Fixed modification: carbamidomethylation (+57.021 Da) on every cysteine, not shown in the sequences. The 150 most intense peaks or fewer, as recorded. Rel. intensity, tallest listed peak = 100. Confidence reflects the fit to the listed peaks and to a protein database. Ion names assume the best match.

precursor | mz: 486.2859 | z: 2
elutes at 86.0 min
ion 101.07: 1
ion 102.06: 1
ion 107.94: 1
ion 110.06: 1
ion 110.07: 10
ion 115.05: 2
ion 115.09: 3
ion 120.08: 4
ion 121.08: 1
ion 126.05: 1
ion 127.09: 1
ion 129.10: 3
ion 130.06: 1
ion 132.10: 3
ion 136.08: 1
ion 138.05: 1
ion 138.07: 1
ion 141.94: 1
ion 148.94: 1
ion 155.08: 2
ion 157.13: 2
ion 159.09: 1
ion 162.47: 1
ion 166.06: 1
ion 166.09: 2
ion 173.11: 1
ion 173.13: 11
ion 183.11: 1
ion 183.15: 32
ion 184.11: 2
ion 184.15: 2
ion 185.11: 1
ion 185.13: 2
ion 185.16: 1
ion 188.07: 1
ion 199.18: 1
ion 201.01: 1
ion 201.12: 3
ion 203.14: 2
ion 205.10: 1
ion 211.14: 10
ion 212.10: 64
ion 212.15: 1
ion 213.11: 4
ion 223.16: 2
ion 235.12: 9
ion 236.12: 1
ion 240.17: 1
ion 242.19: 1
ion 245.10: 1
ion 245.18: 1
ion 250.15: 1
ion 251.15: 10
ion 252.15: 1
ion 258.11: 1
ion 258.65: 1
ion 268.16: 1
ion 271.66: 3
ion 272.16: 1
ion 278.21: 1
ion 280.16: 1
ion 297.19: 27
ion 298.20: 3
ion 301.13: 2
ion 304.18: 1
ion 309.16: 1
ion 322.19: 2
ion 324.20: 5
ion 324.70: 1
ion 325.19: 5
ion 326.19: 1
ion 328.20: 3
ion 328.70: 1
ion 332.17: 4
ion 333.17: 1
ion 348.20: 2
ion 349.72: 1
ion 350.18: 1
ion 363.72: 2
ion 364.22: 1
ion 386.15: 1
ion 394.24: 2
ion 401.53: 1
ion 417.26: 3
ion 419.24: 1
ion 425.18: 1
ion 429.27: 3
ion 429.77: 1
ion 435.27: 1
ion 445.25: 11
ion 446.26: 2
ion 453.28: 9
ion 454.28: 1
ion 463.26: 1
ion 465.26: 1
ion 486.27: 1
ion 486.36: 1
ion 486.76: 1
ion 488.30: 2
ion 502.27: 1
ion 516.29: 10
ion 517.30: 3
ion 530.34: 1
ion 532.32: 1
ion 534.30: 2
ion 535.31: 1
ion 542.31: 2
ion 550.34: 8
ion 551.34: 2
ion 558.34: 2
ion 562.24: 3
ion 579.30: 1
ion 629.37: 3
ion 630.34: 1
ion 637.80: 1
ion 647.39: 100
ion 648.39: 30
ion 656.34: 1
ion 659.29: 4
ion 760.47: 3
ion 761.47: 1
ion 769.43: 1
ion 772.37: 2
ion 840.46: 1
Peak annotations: y1 at 132.10 | y2 at 203.14 | y4 at 453.28 | y5 at 550.34 | y6 at 647.39 | y6^2 at 324.20 | y7 at 760.47 | y8^2 at 429.27 | b2 at 115.05 | b3 at 212.10 | b4 at 325.19 | b8 at 769.43 | b9 at 840.46 | y2-H2O at 185.13 | y4-H2O at 435.27 | a3 at 184.11 | a4 at 297.19 | internal GP-CO at 127.09 | internal GP at 155.08 | internal PL-CO at 183.15 | internal PL at 211.14 | internal HL-CO at 223.16 | internal PH at 235.12 | internal HL at 251.15 | internal GPL at 268.16 | internal HLA at 322.19 | internal PPH at 332.17 | internal PHL at 348.20 | internal PHLA at 419.24 | internal LPPH at 445.25 | internal PPHLA at 516.29 | internal PLPPH at 542.31 | immonium H at 110.07 | internal PL-CO 13C at 184.15 | internal PL 13C at 212.15 | b3 13C at 213.11 | internal PH 13C at 236.12 | internal HL 13C at 252.15 | a4 13C at 298.20 | y6^2 13C at 324.70 | b4 13C at 326.19 | internal PPH 13C at 333.17 | y8^2 13C at 429.77 | internal LPPH 13C at 446.26 | y4 13C at 454.28 | internal PPHLA 13C at 517.30 | y5 13C at 551.34 | y6 13C at 648.39 | y7 13C at 761.47
Leading candidate: GGPLPPHLAL (0.99)
PTMs: none
Theoretical neutral mass: 970.5600 Da
Precursor mass error: -2.8 ppm
Explained intensity: 80%
From protein: ATP-dependent RNA helicase A (DHX9, Q08211)
Location: 110-119
Protein's organism: Homo sapiens

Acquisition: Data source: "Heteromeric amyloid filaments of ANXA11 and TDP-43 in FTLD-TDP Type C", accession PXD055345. Sample source (organism): Homo sapiens. Sample details: material: prefrontal cortex, sarkosyl-insoluble filament extract; clinical group: FTLD-TDP type C; extract: sarkosyl-insoluble, chymotrypsin digest; fraction: 4. Proteins were proteolysed with chymotrypsin. Setup: Q Exactive Plus, HCD.